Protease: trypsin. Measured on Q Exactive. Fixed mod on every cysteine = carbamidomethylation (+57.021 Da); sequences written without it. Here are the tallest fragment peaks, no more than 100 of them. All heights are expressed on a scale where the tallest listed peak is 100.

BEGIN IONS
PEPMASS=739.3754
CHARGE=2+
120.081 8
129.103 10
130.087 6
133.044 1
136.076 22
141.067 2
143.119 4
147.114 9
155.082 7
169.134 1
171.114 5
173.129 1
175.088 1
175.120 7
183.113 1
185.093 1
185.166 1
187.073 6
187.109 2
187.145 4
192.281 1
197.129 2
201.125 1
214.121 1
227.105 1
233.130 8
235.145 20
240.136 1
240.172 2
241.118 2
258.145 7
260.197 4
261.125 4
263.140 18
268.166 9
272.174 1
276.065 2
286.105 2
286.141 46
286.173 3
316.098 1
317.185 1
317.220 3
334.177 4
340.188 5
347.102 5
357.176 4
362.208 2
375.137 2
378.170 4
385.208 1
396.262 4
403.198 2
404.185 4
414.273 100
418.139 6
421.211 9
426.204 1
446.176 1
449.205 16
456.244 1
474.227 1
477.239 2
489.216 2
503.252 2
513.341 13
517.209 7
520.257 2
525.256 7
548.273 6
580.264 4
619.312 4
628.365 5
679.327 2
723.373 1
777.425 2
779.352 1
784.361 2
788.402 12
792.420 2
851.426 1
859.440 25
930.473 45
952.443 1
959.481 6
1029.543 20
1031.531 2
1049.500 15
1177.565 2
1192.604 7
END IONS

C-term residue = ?
Lysine, i.e. K.

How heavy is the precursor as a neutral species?
That works out to 1476.736 Da: (m/z − 1.00728) × 2.

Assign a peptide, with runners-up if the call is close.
{"ADVYVAACDVPGIK": 0.99}

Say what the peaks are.
147.114 y1+
260.197 y2+
317.220 y3+
414.273 y4+
513.341 y5+
628.365 y6+
788.402 y7+
859.440 y8+
930.473 y9+
1029.543 y10+
1192.604 y11+
187.073 b2+
286.141 b3+
449.205 b4+
548.273 b5+
619.312 b6+
129.103 y1-H2O+
130.087 y1-NH3+
396.262 y4-H2O+
258.145 a3+
421.211 a4+
143.119 VA-CO internal
155.082 PG internal
169.134 VP-CO internal
171.114 VA internal
197.129 VP internal
235.145 VY-CO internal
263.140 VY internal
268.166 PGI internal
276.065 CD internal
334.177 YVA internal
347.102 ACD internal
362.208 VYV internal
375.137 CDV internal
378.170 DVY internal
418.139 AACD internal
477.239 DVYV internal
133.044 imm C(cam)
136.076 imm Y